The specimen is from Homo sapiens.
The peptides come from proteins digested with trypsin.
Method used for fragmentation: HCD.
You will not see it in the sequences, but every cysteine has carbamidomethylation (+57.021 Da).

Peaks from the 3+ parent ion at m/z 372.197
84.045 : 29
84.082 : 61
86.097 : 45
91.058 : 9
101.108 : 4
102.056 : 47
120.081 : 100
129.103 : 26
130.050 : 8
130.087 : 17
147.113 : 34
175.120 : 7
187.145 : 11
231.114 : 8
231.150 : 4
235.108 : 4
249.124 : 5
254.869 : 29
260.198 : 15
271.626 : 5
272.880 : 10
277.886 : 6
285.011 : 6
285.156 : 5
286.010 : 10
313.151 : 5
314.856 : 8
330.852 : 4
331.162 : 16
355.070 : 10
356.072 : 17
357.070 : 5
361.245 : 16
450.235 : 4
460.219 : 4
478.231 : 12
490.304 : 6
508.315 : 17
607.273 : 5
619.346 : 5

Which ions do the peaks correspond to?
147.113 (y1), 260.198 (y2), 361.245 (y3), 508.315 (y4), 450.235 (y7 2+), 331.162 (b3), 478.231 (b4), 607.273 (b5), 129.103 (y1-H2O), 130.087 (y1-NH3), 490.304 (y4-H2O), 619.346 (y5-H2O), 313.151 (b3-H2O), 460.219 (b4-H2O), 101.108 (a1), 231.114 (int(FT-H2O)), 249.124 (int(FT)), 84.045 (immonium E-H2O), 84.082 (immonium K-NH3), 86.097 (immonium L/I), 102.056 (immonium E), 120.081 (immonium F)

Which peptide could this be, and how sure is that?
KSDFEFTLK
Probability correct: 0.99

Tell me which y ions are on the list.
y1, y2, y3, y4 and y7.

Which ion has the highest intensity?
The ion at m/z 120.081 is immonium F, corresponding to the immonium ion of phenylalanine.

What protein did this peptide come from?
Chromosome-associated kinesin KIF4A (KIF4A, O95239), residues 129 to 137; the same sequence is also encoded elsewhere (other genes: 1).

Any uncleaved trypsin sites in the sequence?
After K1; 1 in total.